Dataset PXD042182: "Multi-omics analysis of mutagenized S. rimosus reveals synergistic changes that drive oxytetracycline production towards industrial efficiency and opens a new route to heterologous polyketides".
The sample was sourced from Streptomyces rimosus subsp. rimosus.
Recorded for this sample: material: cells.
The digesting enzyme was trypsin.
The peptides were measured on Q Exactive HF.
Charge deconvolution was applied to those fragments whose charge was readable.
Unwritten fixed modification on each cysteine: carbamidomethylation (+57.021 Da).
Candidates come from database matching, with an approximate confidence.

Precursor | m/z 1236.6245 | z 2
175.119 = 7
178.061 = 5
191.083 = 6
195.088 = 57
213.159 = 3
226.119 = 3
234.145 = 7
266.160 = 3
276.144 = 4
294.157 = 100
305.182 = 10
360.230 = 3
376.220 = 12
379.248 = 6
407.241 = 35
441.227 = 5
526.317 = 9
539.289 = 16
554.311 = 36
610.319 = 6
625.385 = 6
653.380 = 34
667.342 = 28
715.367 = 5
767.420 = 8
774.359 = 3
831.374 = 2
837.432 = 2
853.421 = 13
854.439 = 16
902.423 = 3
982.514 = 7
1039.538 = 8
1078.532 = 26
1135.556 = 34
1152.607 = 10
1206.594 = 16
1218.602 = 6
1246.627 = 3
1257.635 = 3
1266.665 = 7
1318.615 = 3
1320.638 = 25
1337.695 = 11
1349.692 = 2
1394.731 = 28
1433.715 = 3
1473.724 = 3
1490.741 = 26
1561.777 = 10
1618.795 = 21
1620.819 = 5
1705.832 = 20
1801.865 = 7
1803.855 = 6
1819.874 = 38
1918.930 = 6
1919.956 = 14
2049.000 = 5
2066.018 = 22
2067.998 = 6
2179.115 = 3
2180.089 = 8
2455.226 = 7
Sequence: GHVIFVNSGAGLNAGPQWGAYAASK
Match confidence: near certain, 99%
Modifications: none | Chemical formula: C112H166N32O32 | Share of listed intensity explained: 87% | Bond coverage: 21 of 24 | Protein match: Oxidoreductase (SRIMR7_11770, A0ABY3YYB3) | Residues: 124-148 | Taxon: Streptomyces rimosus
Matched peaks: 195.09 b2 | 213.16 int. VI | 226.12 int. PQ | 234.15 y2 | 266.16 a3 | 276.14 b3-H2O | 294.16 b3 | 305.18 y3 | 360.23 int. VIF | 376.22 y4 | 379.25 a4 | 407.24 b4 | 526.32 a5 | 539.29 y5 | 554.31 b5 | 610.32 y6 | 625.39 a6 | 653.38 b6 | 667.34 y7 | 767.42 b7 | 837.43 b8-NH3 | 853.42 y8 | 982.51 b10 | 1039.54 b11 | 1078.53 y10 | 1135.56 y11 | 1152.61 b12 | 1206.59 y12 | 1266.67 b13 | 1320.64 y13 | 1337.70 b14 | 1394.73 b15 | 1433.72 y14 | 1473.72 y15-NH3 | 1490.74 y15 | 1561.78 y16 | 1618.80 y17 | 1705.83 y18 | 1801.87 y19-H2O | 1819.87 y19 | 1918.93 y20 | 2049.00 y21-NH3 | 2066.02 y21 | 2179.12 y22